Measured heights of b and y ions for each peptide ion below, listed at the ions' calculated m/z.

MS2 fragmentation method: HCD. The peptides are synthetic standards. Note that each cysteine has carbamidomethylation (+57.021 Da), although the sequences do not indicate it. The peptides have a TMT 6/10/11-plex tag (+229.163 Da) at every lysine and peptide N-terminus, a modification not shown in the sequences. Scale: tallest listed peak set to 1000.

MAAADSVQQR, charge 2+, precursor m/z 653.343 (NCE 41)
175.119 / 710 (y1), 303.178 / 110 (y2), 361.211 / 360 (b1), 431.236 / 90 (y3)
432.248 / 330 (b2), 503.285 / 260 (b3), 530.305 / 60 (y4), 617.337 / 1000 (y5)
689.349 / 680 (b5), 732.363 / 90 (y6), 776.381 / 440 (b6), 803.401 / 80 (y7)
874.438 / 130 (y8), 875.449 / 170 (b7), 945.475 / 210 (y9), 1003.508 / 80 (b8)
1131.567 / 110 (b9)

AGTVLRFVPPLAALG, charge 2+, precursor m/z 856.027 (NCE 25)
189.123 / 30 (y2), 260.160 / 10 (y3), 301.207 / 20 (b1), 537.337 / 30 (b8 2+)
558.345 / 10 (b4), 585.863 / 30 (b9 2+), 634.390 / 20 (b10 2+), 638.387 / 290 (y7)
690.932 / 100 (b11 2+), 726.450 / 260 (b12 2+), 761.969 / 720 (b13 2+), 818.511 / 1000 (b14 2+)
1073.667 / 210 (b8), 1380.856 / 20 (b11), 1410.847 / 10 (y14), 1451.894 / 20 (b12)
1522.931 / 10 (b13)

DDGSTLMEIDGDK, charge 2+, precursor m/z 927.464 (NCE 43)
345.197 / 1000 (b1), 376.276 / 970 (y1), 460.224 / 840 (b2), 491.303 / 160 (y2)
517.246 / 120 (b3), 548.324 / 590 (y3), 604.278 / 130 (b4), 663.351 / 160 (y4)
705.325 / 170 (b5), 776.435 / 140 (y5), 818.409 / 130 (b6), 905.478 / 100 (y6)
949.450 / 110 (b7), 1078.492 / 160 (b8), 1250.650 / 70 (y9)

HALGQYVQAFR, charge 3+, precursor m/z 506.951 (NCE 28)
175.119 / 110 (y1), 184.118 / 30 (b1 2+), 219.637 / 90 (b2 2+), 261.145 / 30 (y4 2+)
276.179 / 150 (b3 2+), 304.690 / 170 (b4 2+), 310.679 / 70 (y5 2+), 322.187 / 140 (y2)
367.229 / 220 (b1), 368.719 / 930 (b5 2+), 392.211 / 50 (y6 2+), 393.224 / 320 (y3)
438.266 / 570 (b2), 450.250 / 520 (b6 2+), 499.785 / 90 (b7 2+), 521.283 / 1000 (y4)
551.350 / 280 (b3), 563.814 / 70 (b8 2+), 608.372 / 330 (b4), 620.352 / 720 (y5)
736.430 / 440 (b5), 783.415 / 590 (y6), 899.494 / 140 (b6), 911.473 / 80 (y7)
968.495 / 200 (y8), 998.562 / 30 (b7)

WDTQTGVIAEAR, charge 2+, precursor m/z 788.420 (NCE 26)
175.119 / 360 (y1), 246.156 / 1000 (y2), 375.199 / 40 (y3), 416.250 / 320 (b1)
446.236 / 60 (y4), 531.276 / 790 (b2), 559.320 / 70 (y5), 632.324 / 80 (b3)
658.388 / 30 (y6), 715.410 / 140 (y7), 760.383 / 180 (b4), 816.457 / 120 (y8)
861.430 / 90 (b5), 918.452 / 140 (b6), 944.516 / 80 (y9), 1017.520 / 320 (b7)
1045.564 / 630 (y10), 1130.604 / 180 (b8), 1160.591 / 350 (y11), 1201.641 / 130 (b9)
1330.684 / 520 (b10), 1401.721 / 170 (b11)

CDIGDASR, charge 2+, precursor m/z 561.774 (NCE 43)
175.119 / 1000 (y1), 253.122 / 10 (y5 2+), 262.151 / 70 (y2), 333.188 / 810 (y3)
390.201 / 150 (b1), 448.215 / 40 (y4), 505.228 / 670 (b2), 618.312 / 520 (b3)
675.333 / 110 (b4), 733.348 / 70 (y7), 790.360 / 510 (b5), 861.397 / 60 (b6)